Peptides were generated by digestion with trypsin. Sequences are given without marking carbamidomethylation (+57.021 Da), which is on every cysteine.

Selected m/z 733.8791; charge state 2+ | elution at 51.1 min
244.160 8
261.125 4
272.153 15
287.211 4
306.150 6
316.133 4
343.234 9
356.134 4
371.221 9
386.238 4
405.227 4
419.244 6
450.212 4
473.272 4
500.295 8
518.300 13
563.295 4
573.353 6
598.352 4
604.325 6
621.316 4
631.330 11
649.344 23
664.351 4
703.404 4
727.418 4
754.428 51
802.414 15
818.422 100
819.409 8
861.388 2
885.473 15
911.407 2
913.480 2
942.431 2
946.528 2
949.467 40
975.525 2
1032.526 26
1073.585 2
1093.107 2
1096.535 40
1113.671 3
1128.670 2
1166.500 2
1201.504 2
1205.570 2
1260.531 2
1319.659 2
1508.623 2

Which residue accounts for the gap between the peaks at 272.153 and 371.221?
Observed 99.068, residue mass 99.068, matched to valine (V).

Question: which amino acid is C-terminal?
Arginine, symbol R.

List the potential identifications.
TGLVFMPGTIQM[Oxidation]R
How sure: high
Runners-up: none in contention

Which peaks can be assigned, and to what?
244.160  a3
272.153  b3
343.234  a4
371.221  b4
450.212  y3
500.295  b5-H2O
518.300  b5
563.295  y4
631.330  b6-H2O
649.344  b6
664.351  y5
754.428  y7-CH4SO
818.422  y7
885.473  y8-CH4SO
949.467  y8
1032.526  y9-CH4SO
1096.535  y9

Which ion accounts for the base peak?
For m/z 818.422, the assignment is y7: the last 7 residues (PGTIQMR), charge 1+.

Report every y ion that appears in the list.
y3, y4, y5, y7, y8 and y9.

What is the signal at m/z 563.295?
Peak m/z 563.295 -> y4: the last 4 residues (IQMR), charge 1+.

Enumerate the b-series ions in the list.
b3, b4, b5 and b6.